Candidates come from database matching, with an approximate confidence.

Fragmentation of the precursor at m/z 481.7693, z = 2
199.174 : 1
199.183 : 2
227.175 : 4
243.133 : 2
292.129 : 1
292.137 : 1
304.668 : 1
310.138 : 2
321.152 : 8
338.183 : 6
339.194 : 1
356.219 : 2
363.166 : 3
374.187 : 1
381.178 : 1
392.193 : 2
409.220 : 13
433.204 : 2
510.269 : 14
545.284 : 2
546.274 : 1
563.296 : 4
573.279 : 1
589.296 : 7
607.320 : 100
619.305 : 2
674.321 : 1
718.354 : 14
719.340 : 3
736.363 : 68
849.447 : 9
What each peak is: y2 338.183 | y3 409.220 | y4 510.269 | y5 607.320 | y6 736.363 | y7 849.447 | b2 227.175 | b3 356.219 | y2-NH3 321.152 | y3-NH3 392.193 | y6-H2O 718.354 | y6-NH3 719.340 | a2 199.183 | internal IE 243.133
Candidate: LIEPTAYR [99%]
Bonds covered: 6 of 7
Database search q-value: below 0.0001
Organism: Caulobacter vibrioides
Order not fixed by the main ion series: Y7-R8

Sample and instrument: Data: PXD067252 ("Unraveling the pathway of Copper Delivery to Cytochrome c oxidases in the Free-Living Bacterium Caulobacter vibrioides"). The origin of the sample is Caulobacter vibrioides NA1000. Recorded for this sample: strain: NA1000; material: whole cells. Peptides were generated by digestion with trypsin. MS used: timsTOF Pro.